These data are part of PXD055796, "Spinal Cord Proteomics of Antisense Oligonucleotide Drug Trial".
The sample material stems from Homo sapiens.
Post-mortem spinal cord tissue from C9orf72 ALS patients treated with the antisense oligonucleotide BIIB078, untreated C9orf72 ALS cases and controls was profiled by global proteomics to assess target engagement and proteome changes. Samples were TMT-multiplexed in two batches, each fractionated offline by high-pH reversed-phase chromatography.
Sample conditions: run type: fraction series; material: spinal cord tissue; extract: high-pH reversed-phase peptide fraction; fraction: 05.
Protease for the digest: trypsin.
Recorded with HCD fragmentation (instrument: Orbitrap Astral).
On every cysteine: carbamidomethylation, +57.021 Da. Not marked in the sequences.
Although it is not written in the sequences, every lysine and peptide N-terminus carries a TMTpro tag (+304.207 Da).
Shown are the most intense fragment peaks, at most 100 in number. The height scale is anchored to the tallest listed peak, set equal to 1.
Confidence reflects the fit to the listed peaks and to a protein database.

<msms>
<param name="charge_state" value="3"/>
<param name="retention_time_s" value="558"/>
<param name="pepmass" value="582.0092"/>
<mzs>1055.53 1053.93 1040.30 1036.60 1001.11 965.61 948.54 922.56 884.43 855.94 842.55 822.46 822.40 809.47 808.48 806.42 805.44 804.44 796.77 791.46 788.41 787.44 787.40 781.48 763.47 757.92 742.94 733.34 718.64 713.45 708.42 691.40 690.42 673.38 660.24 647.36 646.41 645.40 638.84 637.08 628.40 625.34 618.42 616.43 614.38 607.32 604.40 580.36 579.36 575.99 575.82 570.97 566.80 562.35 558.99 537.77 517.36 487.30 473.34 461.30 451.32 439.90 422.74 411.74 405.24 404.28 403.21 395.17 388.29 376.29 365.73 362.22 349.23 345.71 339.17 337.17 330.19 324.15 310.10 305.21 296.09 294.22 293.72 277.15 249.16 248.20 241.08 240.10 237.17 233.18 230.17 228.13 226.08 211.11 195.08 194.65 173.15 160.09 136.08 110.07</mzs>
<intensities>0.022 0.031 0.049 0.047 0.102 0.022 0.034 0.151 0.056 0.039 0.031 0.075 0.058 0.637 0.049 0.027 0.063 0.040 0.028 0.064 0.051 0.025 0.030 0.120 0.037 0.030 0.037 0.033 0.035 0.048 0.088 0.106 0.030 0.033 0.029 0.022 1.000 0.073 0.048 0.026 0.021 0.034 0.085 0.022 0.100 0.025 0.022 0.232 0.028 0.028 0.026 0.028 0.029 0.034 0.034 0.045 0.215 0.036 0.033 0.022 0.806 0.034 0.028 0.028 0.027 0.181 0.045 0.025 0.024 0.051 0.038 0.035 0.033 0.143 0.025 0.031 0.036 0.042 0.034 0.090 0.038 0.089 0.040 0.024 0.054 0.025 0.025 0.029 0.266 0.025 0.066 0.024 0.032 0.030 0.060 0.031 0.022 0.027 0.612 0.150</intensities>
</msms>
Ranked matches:
1) VLEYLNQEK - 99%
Chemical formula: C67[13C]14H132N14[15N]4O23; Monoisotopic mass: 1743.0064 Da; Error: -0.3 ppm; Bonds covered: 8 of 8; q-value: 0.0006; Protein: Secretogranin-2 (SCG2, P13521); Residues: 593-601; Organism: Homo sapiens; Neutral mass: 1743.006 Da; Order not fixed by the main ion series: none
Identified fragments:
- y1, 451.32
- y2, 580.36
- y3, 708.42
- y4, 822.46
- y4++, 411.74
- b1, 404.28
- b2, 517.36
- b3, 646.41
- b4, 809.47
- b5, 922.56
- b6, 1036.60
- y2-H2O, 562.35
- y3-H2O++, 345.71
- y4-NH3, 805.44
- b3-H2O, 628.40
- b4-H2O, 791.46
- a1, 376.29
- a4, 781.48
- int(LN), 228.13
- int(YL-CO), 249.16
- int(YL), 277.15
- imm(Y), 136.08
- intact tag, 305.21